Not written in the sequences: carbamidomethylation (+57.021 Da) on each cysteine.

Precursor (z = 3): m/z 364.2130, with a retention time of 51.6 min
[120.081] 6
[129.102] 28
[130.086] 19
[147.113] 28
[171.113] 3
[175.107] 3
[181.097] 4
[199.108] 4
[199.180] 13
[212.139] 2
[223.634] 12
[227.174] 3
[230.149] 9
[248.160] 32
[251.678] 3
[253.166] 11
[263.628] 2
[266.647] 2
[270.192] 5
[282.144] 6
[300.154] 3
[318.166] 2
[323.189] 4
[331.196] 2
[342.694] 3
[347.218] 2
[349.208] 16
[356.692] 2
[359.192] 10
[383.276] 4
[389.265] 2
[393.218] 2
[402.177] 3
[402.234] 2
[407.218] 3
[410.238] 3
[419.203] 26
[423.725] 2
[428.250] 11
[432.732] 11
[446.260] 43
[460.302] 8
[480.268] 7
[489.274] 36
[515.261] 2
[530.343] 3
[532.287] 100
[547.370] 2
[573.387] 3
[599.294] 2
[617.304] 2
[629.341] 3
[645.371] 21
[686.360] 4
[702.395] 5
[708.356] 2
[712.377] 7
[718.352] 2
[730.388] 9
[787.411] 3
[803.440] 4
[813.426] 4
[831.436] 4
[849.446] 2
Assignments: 147.113 -> y1 +K; 248.160 -> y2 +T; 349.208 -> y3 +T; 175.107 -> y3++; 446.260 -> y4 +P; 223.634 -> y4++; 708.356 -> y6 +FD; 432.732 -> y7++ +R; 489.274 -> y8++ +L; 227.174 -> b2 +LL; 383.276 -> b3 +R; 530.343 -> b4 +F; 645.371 -> b5 +D; 323.189 -> b5++; 129.102 -> y1-H2O; 130.086 -> y1-NH3; 230.149 -> y2-H2O; 331.196 -> y3-H2O; 428.250 -> y4-H2O; 423.725 -> y7-H2O++; 480.268 -> y8-H2O++; 199.180 -> a2; 171.113 -> internal PT-CO; 181.097 -> internal PT-H2O; 199.108 -> internal PT; 270.192 -> internal LR; 282.144 -> internal PTT-H2O; 300.154 -> internal PTT; 419.203 -> internal RFD; 532.287 -> internal LRFD; 120.081 -> imm F
ID: LLRFDPTTK, near certain, 99%
Elemental formula: C50H83N13O14 | Intensity explained: 79% | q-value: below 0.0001 | Stretches of unproven order: none

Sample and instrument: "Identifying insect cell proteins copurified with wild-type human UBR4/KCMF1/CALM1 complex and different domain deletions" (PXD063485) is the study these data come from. Origin (species): Trichoplusia ni. Recorded for this sample: strain: High Five cells; material: purified recombinant human UBR4/KCMF1/CALM1 complex with copurified insect proteins; extract: HisTrap affinity and size-exclusion purification. The protease here was trypsin. The peptide ions were fragmented by HCD; the mass spectrometer was Orbitrap Exploris 480.